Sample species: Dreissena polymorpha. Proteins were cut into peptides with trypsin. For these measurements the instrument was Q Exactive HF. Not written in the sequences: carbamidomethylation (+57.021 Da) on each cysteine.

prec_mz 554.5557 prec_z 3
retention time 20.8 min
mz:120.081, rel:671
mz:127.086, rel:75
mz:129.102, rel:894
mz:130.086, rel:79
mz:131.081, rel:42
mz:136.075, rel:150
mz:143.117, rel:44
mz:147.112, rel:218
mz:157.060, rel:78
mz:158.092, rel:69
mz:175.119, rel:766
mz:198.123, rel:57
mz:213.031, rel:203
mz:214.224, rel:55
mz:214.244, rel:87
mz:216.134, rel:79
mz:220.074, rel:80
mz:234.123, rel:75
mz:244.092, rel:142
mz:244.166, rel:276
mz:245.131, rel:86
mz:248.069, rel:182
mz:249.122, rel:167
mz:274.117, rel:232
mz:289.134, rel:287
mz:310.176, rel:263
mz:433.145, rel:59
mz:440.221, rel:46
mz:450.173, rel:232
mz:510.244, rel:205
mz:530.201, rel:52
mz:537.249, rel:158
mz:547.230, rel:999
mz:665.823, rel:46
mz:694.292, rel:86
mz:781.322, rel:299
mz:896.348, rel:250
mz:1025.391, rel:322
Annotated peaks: {"y4": 547.230, "y1": 175.119, "imm. F": 120.081, "y8": 1025.391, "y6": 781.322, "y7": 896.348, "y4^2": 274.117, "y3": 450.173, "b2": 248.069, "y5": 694.292, "a2": 220.074, "int(SK)": 216.134, "y1-NH3": 158.092, "y3-NH3": 433.145, "int(SK-H2O)": 198.123, "y4-NH3": 530.201}
Potential peptides:
* SCSSSKEDSFPCDR (confident)
PTMs: only the fixed ones
Molecular formula: C64H100N20O28S2
Mass error: -0.3 ppm
Explained intensity: 55%
Bonds covered: 8 of 13
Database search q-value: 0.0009
Protein match: Tr-type G domain-containing protein (DPMN_042200, A0A9D4D0E9)
Protein's organism: Dreissena polymorpha
Measured neutral mass: 1660.645 Da